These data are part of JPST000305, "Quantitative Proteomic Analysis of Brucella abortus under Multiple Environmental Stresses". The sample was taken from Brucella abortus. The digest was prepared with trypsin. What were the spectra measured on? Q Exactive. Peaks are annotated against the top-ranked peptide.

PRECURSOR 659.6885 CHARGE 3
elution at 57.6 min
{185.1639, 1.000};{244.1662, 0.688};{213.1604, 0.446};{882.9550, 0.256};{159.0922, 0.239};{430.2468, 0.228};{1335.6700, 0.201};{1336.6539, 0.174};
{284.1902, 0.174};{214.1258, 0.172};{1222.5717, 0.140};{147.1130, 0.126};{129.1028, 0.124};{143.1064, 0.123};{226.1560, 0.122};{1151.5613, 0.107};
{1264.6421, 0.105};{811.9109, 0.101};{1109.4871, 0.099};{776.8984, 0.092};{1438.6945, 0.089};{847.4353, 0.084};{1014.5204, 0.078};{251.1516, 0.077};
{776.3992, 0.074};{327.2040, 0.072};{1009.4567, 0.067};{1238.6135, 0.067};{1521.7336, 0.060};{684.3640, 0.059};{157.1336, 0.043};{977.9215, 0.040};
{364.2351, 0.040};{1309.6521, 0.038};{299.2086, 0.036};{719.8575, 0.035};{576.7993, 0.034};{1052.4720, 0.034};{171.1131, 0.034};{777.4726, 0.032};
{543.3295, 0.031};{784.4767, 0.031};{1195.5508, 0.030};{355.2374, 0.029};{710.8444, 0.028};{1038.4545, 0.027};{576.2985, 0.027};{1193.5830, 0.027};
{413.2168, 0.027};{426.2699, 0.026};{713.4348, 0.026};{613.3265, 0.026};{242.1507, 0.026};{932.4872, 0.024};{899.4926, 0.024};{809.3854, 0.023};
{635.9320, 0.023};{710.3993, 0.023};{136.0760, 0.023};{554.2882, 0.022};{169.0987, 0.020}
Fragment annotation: y1 (147.1130), y2 (244.1662), y3 (430.2468), y4 (543.3295), y6 (713.4348), y7 (784.4767), y8 (899.4926), y9 (1014.5204), y10(2+) (576.2985), y11 (1238.6135), y12 (1309.6521), y13 (1438.6945), y13(2+) (719.8575), y14(2+) (776.3992), y15(2+) (811.9109), y16(2+) (847.4353), y17(2+) (882.9550), y18(2+) (932.4872), b2 (213.1604), b4 (355.2374), b5 (426.2699), b12 (1193.5830), b13 (1264.6421), y1-H2O (129.1028), y2-H2O (226.1560), y3-NH3 (413.2168), y13-H2O(2+) (710.8444), a2 (185.1639), internal VA (171.1131), internal VAA (242.1507), internal AAAI (327.2040), Imm-W (159.0922), y10(2+) isotope (576.7993), y14(2+) isotope (776.8984)
Peptide: LVAAAIEASHDDAGIIWPK
Confidence: 99%
Other candidates: none in contention
Modifications: none
Formula: C90H141N23O27
Calculated mass: 1976.0367 Da
Mass error: +3.5 ppm
Backbone bonds with an ion: 17 of 18
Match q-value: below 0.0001
Source protein: Proline--tRNA ligase (proS, Q57DT1)
Organism: Brucella abortus